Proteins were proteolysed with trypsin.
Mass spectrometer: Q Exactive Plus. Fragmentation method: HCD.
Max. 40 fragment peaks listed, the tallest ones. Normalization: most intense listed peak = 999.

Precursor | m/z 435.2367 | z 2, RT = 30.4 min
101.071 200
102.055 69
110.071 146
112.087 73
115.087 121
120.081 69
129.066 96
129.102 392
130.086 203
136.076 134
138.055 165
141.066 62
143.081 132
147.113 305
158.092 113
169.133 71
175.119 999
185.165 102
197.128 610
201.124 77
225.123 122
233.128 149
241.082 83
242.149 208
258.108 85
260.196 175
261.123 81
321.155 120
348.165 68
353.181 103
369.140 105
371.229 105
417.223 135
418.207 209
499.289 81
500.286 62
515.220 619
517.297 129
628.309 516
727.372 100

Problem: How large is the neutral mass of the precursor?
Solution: (m/z − 1.00728) × 2 = 868.459 Da.

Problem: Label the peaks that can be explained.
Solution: y(1) +K at 147.113, y(2) +L at 260.196, y(4) +EQ at 517.297, b(2) +[-17.0265]-QI at 225.123, b(3) +Q at 353.181, y(1)-H2O at 129.102, y(1)-NH3 at 130.086, y(3)-NH3 at 371.229, y(4)-H2O at 499.289, a(2) at 197.128, imm Q at 101.071, imm E at 102.055

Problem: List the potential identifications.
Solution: [-17.0265]-QIQEQLK
Conf.: fairly high, 90%

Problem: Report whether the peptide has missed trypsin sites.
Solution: No.

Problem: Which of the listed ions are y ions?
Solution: y1, y2 and y4.

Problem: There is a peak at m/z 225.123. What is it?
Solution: The ion b(2) accounts for m/z 225.123: the first 2 residues (QI), charge 1+.